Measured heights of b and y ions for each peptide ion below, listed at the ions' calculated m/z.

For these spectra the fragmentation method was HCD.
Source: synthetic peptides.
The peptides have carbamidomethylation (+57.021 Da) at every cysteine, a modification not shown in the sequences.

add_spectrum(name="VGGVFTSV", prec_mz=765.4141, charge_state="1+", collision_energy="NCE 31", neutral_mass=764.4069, mz_values=[118.086,157.097,205.118,214.119,306.166,313.187,453.234,460.255,561.303,648.335,666.346], intensity_values=[20,90,539,999,180,649,210,210,110,90,30], annotation=["y1","b2","y2","b3","y3","b4","y4","b5","b6","b7","y7"])

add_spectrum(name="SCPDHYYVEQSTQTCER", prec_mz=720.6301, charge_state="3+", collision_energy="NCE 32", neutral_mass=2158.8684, mz_values=[175.119,248.070,304.162,347.153,380.640,397.677,462.171,464.192,505.222,511.705,565.240,576.227,597.209,640.256,683.772,693.298,760.272,794.346,850.870,881.378,923.335,956.910,1009.437,1022.404,1138.479,1151.446,1237.548,1279.505,1366.537,1400.611], intensity_values=[150,619,90,50,20,50,90,290,20,80,729,100,100,40,20,689,250,659,60,999,480,270,370,430,230,310,70,100,20,60], annotation=["y1","b2","y2","y5++","b6++","y6++","b7++","y3","y8++","b8++","y4","b9++","b5","b10++","b11++","y5","b6","y6","y13++","y7","b7","y15++","y8","b8","y9","b9","y10","b10","b11","y11"])

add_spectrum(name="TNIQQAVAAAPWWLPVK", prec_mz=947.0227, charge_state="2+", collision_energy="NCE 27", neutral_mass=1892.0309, mz_values=[147.113,216.098,246.181,329.182,343.234,456.318,457.241,585.299,642.397,656.336,718.906,755.405,782.935,826.442,828.477,897.479,925.529,968.516,996.567,1067.604,1138.641,1237.709,1251.648,1308.746,1436.805,1564.863], intensity_values=[70,679,10,350,749,270,230,200,100,360,10,210,20,130,30,140,759,130,539,549,999,559,10,420,270,70], annotation=["y1","b2","y2","b3","y3","y4","b4","b5","y5","b6","y13++","b7","y14++","b8","y6","b9","y7","b10","y8","y9","y10","y11","b12","y12","y13","y14"])

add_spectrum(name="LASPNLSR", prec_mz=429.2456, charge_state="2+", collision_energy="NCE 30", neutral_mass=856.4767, mz_values=[175.119,185.128,262.151,272.160,293.669,337.185,375.235,489.278,586.331,673.363,744.400], intensity_values=[80,599,110,100,589,150,200,320,839,999,490], annotation=["y1","b2","y2","b3","y5++","y6++","y3","y4","y5","y6","y7"])

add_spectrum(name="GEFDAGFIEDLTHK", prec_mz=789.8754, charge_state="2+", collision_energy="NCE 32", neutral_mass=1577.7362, mz_values=[147.113,187.071,284.172,334.140,385.219,428.232,449.167,498.303,501.766,520.204,530.277,565.796,577.225,613.330,623.309,696.843,742.373,855.457,1002.525,1059.547,1130.584,1245.611,1392.679], intensity_values=[110,999,629,430,480,40,240,330,40,140,90,120,100,340,80,90,589,709,360,949,430,340,100], annotation=["y1","b2","y2","b3","y3","y7++","b4","y4","y8++","b5","y9++","y10++","b6","y5","y11++","y12++","y6","y7","y8","y9","y10","y11","y12"])